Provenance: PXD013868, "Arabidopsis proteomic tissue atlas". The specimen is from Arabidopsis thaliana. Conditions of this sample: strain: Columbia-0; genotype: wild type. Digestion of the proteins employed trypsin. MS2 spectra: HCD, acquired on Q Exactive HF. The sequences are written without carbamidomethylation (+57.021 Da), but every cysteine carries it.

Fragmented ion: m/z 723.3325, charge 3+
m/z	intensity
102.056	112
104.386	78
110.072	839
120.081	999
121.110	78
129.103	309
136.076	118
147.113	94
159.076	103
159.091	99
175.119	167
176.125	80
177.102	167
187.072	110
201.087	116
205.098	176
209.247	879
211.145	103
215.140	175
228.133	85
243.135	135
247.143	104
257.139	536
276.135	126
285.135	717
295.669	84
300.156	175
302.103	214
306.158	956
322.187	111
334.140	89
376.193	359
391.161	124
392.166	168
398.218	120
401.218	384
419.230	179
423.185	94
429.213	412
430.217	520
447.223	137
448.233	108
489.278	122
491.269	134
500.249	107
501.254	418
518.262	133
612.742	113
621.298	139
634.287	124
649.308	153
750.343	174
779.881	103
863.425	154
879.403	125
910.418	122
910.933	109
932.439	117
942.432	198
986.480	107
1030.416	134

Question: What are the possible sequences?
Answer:
#1 HFILDECDKM[Oxidation]LESLDMR - very high

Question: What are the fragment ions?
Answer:
immonium E	102.056
immonium H	110.072
immonium F	120.081
y1+	175.119
a2+	257.139
b2+	285.135
y2+	306.158
internal-DKM[Oxidation]	391.161
b3+	398.218
internal-KM[Oxidation]LE	518.262
y5+	621.298
y6+	750.343
y7+	863.425
y15++	942.432
b8+	1030.416

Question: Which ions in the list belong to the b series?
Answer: b2, b3 and b8.

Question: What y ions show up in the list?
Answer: y1, y2, y5, y6, y7 and y15.